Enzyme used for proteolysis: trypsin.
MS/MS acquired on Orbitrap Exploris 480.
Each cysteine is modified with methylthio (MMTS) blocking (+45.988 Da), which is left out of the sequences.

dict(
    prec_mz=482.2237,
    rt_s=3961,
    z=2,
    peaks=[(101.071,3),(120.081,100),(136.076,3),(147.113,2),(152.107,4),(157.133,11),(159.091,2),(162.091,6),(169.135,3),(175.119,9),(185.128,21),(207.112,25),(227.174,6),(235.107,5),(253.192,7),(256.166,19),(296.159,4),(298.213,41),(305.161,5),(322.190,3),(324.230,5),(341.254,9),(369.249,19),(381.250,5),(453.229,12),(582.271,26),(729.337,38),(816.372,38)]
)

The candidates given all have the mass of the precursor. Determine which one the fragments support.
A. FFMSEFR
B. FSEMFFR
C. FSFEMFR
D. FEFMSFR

Selected: C, FSFEMFR.

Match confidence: secure
Labelled peaks:
120.081 Imm-F
175.119 y1+
207.112 a2+
235.107 b2+
305.161 y2-NH3+
322.190 y2+
453.229 y3+
582.271 y4+
729.337 y5+
816.372 y6+